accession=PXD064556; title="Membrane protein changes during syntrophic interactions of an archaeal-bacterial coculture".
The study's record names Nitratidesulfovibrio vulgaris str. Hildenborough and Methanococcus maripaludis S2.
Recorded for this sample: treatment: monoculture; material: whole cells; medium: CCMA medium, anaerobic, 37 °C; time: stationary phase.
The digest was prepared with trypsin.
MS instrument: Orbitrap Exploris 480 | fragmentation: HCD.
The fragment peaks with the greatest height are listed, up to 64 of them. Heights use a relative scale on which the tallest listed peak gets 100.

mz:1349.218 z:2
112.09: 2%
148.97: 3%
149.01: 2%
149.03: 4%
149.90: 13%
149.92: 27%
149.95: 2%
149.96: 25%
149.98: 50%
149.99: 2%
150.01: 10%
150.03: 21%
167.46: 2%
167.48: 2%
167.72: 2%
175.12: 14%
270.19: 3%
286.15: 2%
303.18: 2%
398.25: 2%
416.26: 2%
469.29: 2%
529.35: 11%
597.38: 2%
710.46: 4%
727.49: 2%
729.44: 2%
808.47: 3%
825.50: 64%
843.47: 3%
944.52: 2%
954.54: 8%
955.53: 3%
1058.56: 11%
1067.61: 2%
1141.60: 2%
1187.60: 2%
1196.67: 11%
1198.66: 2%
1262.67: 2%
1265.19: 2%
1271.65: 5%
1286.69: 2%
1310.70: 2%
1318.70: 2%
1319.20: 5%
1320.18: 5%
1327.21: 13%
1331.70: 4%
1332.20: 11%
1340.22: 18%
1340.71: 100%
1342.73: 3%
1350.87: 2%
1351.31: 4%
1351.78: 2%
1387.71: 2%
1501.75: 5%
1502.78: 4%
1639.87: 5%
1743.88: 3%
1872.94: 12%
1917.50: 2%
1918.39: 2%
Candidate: RLQAKLDEIENTVENTNAEIIQR (99%)
Modified residues: none
Chemical formula: C113H193N35O41
Explained intensity: 56%
Cleavages seen: 19 of 22
Neutral mass: 2696.421 Da
Ions assigned:
112.09: 2% "imm. R-NH3"
148.97: 3% "none"
149.01: 2% "none"
149.03: 4% "none"
149.90: 13% "none"
149.92: 27% "none"
149.95: 2% "none"
149.96: 25% "none"
149.98: 50% "none"
149.99: 2% "none"
150.01: 10% "none"
150.03: 21% "none"
167.46: 2% "none"
167.48: 2% "none"
167.72: 2% "none"
175.12: 14% "y1"
270.19: 3% "b2"
286.15: 2% "y2-NH3"
303.18: 2% "y2"
398.25: 2% "b3"
416.26: 2% "y3"
469.29: 2% "b4"
529.35: 11% "y4"
597.38: 2% "b5"
710.46: 4% "b6"
727.49: 2% "none"
729.44: 2% "none"
808.47: 3% "b7-NH3"
825.50: 64% "b7"
843.47: 3% "y7"
944.52: 2% "y8"
954.54: 8% "b8"
955.53: 3% "none"
1058.56: 11% "y9"
1067.61: 2% "b9"
1141.60: 2% "b20++"
1187.60: 2% "y10"
1196.67: 11% "b10"
1198.66: 2% "none"
1262.67: 2% "none"
1265.19: 2% "none"
1271.65: 5% "none"
1286.69: 2% "y11"
1310.70: 2% "b11"
1318.70: 2% "none"
1319.20: 5% "none"
1320.18: 5% "none"
1327.21: 13% "none"
1331.70: 4% "none"
1332.20: 11% "none"
1340.22: 18% "p-H2O++"
1340.71: 100% "p-NH3++"
1342.73: 3% "none"
1350.87: 2% "none"
1351.31: 4% "none"
1351.78: 2% "none"
1387.71: 2% "y12"
1501.75: 5% "y13"
1502.78: 4% "none"
1639.87: 5% "b14"
1743.88: 3% "y15"
1872.94: 12% "y16"
1917.50: 2% "none"
1918.39: 2% "none"